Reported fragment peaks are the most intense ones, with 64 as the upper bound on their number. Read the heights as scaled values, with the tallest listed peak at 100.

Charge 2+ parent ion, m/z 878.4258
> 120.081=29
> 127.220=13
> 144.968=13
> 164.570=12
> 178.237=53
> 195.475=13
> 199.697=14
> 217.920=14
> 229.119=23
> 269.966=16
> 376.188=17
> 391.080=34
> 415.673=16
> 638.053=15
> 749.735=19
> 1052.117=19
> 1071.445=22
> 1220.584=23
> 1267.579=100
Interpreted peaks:
1071.445,y9
1267.579,y11 +PV
229.119,b2 +EV
376.188,b3 +F
120.081,F immonium
Likeliest peptide: EVFIPVFSDMDVAMR - 0.90
Mods: none
Calculated monoisotopic mass: 1754.8372 Da
Precursor mass error: -0.1 ppm
Bond coverage: 4 of 14
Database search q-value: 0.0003
Protein match: ATP-citrate synthase (LOC113505697, A0A7E5WTZ2)
Protein positions: 536-550
Organism: Trichoplusia ni
Neutral mass: 1754.837 Da

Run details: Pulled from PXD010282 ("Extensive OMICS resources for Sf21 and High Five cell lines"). The study covers Spodoptera frugiperda and Trichoplusia ni. Experimental condition: strain: High Five; material: cells; extract: tryptic peptides, high pH reversed-phase prefractionated; method: MaxQuant Andromeda peak list, HCD FTMS. The digest was prepared with trypsin. Where isotope peaks gave a fragment's charge, it was converted to its singly charged m/z.